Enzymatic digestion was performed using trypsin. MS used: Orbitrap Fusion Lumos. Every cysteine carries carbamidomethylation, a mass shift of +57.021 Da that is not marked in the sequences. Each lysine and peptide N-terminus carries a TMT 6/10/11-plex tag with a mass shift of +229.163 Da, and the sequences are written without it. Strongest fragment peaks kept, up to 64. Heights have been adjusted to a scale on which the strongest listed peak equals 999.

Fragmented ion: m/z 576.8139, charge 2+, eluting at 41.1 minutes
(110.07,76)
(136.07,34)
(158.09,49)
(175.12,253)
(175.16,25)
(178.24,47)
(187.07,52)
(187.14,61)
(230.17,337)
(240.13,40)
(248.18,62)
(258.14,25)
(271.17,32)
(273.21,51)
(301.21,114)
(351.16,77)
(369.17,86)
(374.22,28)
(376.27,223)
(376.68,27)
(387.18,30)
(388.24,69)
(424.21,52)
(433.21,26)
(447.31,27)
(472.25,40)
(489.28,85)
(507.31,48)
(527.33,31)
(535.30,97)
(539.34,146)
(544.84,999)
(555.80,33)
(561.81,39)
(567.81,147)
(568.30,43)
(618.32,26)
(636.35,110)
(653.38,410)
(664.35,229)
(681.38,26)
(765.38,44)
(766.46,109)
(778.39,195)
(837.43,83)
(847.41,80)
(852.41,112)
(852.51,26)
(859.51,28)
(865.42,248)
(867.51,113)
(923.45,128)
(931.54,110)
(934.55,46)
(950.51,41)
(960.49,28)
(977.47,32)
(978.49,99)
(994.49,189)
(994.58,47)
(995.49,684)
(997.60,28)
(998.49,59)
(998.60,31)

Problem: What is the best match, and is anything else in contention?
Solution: ASFENSLR
How sure: confident, 99%
Alternatives: n/a

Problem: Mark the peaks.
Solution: 175.12 = y1; 489.28 = y4; 618.32 = y5; 765.38 = y6; 852.41 = y7; 301.21 = b1; 388.24 = b2; 535.30 = b3; 664.35 = b4; 778.39 = b5; 865.42 = b6; 158.09 = y1-NH3; 271.17 = y2-NH3; 472.25 = y4-NH3; 847.41 = b6-H2O; 960.49 = b7-H2O; 273.21 = a1; 507.31 = a3; 636.35 = a4; 837.43 = a6; 567.81 = precursor-H2O 2+; 568.30 = precursor-NH3 2+; 230.17 = whole tag

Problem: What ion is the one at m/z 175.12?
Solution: Ion y1 is the peak at m/z 175.12: the last residue (R), charge 1+.

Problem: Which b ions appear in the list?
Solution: b1, b2, b3, b4, b5 and b6.

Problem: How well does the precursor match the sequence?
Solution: Calculated m/z 576.8142 implies an error of -0.5 ppm.